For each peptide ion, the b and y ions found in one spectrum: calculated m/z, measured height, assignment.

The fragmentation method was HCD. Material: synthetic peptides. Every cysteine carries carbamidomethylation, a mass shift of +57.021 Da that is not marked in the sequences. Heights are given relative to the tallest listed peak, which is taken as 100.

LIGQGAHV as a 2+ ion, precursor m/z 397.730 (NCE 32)
118.086	13	y1
227.175	13	b2
255.145	90	y2
326.182	8	y3
341.188	3	y7²⁺
383.204	24	y4
511.262	5	y5
568.284	100	y6
681.368	23	y7

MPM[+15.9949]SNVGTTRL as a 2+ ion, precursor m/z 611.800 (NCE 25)
229.101	3	b2
288.203	1	y2
376.136	3	b3
389.251	3	y3
463.168	2	b4
490.298	3	y4
497.753	11	y9²⁺
546.279	100	y10²⁺
547.320	25	y5
577.211	4	b5
646.388	9	y6
676.279	6	b6
760.431	7	y7
847.463	17	y8
994.499	13	y9
1091.551	7	y10

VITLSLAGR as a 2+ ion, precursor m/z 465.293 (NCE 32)
175.119	3	y1
213.160	20	b2
232.140	2	y2
303.178	5	y3
314.207	6	b3
416.262	7	y4
503.294	36	y5
616.378	19	y6
717.425	100	y7
830.509	6	y8

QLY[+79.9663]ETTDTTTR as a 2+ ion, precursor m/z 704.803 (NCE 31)
175.119	15	y1
242.150	13	b2
276.167	13	y2
377.214	20	y3
478.262	70	y4
485.180	2	b3
593.289	49	y5
614.222	2	b4
640.774	8	y10²⁺
694.337	83	y6
795.384	100	y7
924.427	62	y8
1167.457	80	y9
1280.541	7	y10

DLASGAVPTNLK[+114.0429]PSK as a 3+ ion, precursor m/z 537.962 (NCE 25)
147.113	7	y1
229.118	60	b2
234.145	2	y2
287.171	10	y4²⁺
300.155	21	b3
331.198	30	y3
387.187	6	b4
400.735	2	y6²⁺
499.785	69	y8²⁺
515.246	6	b6
549.319	13	y9²⁺
573.336	9	y4
613.349	9	y11²⁺
614.314	7	b7
656.865	18	y12²⁺
686.420	6	y5
692.383	38	y13²⁺
748.925	15	y14²⁺
800.462	8	y6
901.510	6	y7
998.563	100	y8
1097.631	4	y9